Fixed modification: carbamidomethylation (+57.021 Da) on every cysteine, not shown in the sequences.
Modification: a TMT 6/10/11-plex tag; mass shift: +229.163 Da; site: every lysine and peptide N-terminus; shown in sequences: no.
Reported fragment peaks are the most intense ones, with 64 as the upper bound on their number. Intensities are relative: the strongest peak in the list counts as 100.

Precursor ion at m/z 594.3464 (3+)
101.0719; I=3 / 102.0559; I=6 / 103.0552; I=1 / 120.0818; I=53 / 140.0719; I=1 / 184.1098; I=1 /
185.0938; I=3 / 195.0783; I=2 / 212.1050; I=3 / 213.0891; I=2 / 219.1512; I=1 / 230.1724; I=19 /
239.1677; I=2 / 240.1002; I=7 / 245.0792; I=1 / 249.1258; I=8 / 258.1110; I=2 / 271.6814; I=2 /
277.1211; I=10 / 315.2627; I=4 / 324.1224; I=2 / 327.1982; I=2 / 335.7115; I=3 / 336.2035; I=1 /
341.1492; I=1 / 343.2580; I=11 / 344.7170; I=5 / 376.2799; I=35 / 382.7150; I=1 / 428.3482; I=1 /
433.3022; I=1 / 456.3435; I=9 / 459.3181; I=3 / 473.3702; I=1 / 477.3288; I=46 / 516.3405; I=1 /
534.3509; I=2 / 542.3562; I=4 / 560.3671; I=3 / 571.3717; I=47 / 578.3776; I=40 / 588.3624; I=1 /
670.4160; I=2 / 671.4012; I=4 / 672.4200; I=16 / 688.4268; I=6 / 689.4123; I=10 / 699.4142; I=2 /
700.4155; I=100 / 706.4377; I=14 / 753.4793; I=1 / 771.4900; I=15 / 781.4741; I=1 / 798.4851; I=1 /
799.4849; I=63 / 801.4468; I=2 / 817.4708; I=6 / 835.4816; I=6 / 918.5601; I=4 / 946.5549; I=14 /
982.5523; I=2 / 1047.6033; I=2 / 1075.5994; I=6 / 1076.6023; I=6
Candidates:
1. LLDEVFEQTTK (prob. 0.99)
Modified residues: only the fixed ones
Elemental formula: C75[13C]8H135N15[15N]2O25
Calculated monoisotopic mass: 1780.0024 Da
Backbone bonds with an ion: 10 of 10
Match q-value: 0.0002
Source protein: AAA ATPase (Dhaf_0648, B8FVS7)
Residues: 329-339
Organism: Desulfitobacterium hafniense
Observed mass: 1780.017 Da
Identified fragments: 376.28: y1, 477.33: y2, 239.17: y2++, 578.38: y3, 706.44: y4, 835.48: y5, 982.55: y6, 343.26: b1, 456.34: b2, 571.37: b3, 700.42: b4, 799.48: b5, 946.55: b6, 1075.60: b7, 459.32: y2-H2O, 560.37: y3-H2O, 688.43: y4-H2O, 689.41: y4-NH3, 344.72: y4-H2O++, 817.47: y5-H2O, 781.47: b5-H2O, 315.26: a1, 428.35: a2, 672.42: a4, 771.49: a5, 918.56: a6, 1047.60: a7, 240.10: int EQ-H2O, 245.08: int DE, 249.13: int FE-CO, 258.11: int EQ, 277.12: int FE, 101.07: imm(Q), 102.06: imm(E), 120.08: imm(F), 230.17: whole tag, 1076.60: b7 isotope

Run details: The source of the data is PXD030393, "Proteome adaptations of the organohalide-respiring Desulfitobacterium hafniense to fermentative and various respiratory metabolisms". The sample was prepared from Desulfitobacterium hafniense DCB-2. Recorded for this sample: strain: DCB-2; material: cells; extract: OFF-Gel peptide fraction; fraction: 01. The proteins underwent trypsin digestion. Fragmentation: HCD; instrument: Orbitrap Fusion Lumos.